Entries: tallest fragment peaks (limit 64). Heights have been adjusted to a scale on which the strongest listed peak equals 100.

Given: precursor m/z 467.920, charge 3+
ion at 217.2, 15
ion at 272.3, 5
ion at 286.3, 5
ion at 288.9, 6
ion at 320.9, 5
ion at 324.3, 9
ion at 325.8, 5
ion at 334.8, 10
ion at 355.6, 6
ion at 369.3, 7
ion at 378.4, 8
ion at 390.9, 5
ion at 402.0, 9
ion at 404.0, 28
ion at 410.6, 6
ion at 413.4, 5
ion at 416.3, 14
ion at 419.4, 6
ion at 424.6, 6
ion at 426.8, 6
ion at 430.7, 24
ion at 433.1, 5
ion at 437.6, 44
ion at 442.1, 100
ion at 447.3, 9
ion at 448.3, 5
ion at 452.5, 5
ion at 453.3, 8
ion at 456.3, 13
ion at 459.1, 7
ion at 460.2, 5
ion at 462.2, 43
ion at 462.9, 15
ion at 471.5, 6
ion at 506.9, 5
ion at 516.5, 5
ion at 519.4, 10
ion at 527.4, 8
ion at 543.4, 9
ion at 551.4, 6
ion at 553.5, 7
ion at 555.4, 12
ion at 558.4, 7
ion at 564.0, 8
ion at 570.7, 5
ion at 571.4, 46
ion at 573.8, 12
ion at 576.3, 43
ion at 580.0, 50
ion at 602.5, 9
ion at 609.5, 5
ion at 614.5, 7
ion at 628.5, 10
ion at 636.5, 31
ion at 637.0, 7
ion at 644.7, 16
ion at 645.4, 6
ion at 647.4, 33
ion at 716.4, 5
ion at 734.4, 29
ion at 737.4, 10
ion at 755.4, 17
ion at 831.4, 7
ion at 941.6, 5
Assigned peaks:
- y4+, 519.4
- y5+ +G, 576.3
- y6+ +A, 647.4
- y6++, 324.3
- y7+ +S, 734.4
- y8+ +P, 831.4
- y8++, 416.3
- y11++ +RET, 609.5
- y12++ +A, 644.7
- b5+, 571.4
- b6++ +P, 334.8
- b7+ +S, 755.4
- b7++, 378.4
- b9++ +AG, 442.1
- b12++ +SRE, 628.5
- y5-H2O+, 558.4
- y7-H2O+, 716.4
- b4-NH3+, 453.3
- b7-H2O+, 737.4
- a5+, 543.4
- precursor-H2O+++, 462.2
Best match: LARETPSAGSREK
Conf.: 99%
Other possibilities: none close
Modified residues: none | Chemical formula: C57H100N20O21 | Monoisotopic mass: 1400.7372 Da | Backbone bonds with an ion: 8 of 12 | From protein: Dynamin-1-like protein (DNM1L, A0ABM5GEE2) | Position in protein: 547-559 | Observed mass: 1400.738 Da

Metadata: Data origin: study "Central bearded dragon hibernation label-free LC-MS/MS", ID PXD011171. The sample originates from Pogona vitticeps. Proteins were cut into peptides with trypsin. Mass spectrometer: Orbitrap Fusion Lumos. The fragment scans are low resolution (about ±0.5 m/z).